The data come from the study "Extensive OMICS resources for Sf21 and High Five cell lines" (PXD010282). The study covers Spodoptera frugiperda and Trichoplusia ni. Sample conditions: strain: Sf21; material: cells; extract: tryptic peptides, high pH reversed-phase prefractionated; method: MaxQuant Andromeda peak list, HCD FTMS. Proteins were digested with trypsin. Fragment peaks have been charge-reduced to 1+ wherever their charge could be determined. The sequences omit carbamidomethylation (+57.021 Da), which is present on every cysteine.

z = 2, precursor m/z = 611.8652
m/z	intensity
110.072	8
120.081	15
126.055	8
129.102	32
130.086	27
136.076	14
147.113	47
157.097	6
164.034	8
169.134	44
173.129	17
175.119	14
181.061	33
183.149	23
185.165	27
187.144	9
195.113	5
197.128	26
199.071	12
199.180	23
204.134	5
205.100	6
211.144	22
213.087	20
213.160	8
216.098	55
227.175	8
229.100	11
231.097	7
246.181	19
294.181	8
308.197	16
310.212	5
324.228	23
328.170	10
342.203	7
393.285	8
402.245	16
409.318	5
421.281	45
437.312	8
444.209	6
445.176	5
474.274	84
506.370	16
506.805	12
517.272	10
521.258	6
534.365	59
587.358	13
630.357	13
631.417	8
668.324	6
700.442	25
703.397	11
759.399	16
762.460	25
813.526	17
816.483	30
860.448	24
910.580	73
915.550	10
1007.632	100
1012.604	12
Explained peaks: y(1)-H2O = 129.102, y(1)-NH3 = 130.086, y(1) = 147.113, b(2)-NH3 = 199.071, b(2) = 216.098, y(2) = 246.181, y(5)(2+) = 294.181, internal PPL = 308.197, internal PLL = 324.228, internal PMV = 328.170, internal PPLL = 421.281, internal PLLI = 437.312, y(4) = 474.274, internal PPLLI = 534.365, y(5) = 587.358, internal PPLLIP = 631.417, y(6) = 700.442, y(7) = 813.526, y(8) = 910.580, y(9) = 1007.632
Top hit: SQPPLLIPMVK
Certainty: high, 99%
Chemical formula: C57H99N13O14S | Intensity explained: 53% | Cleavages seen: 8 of 10 | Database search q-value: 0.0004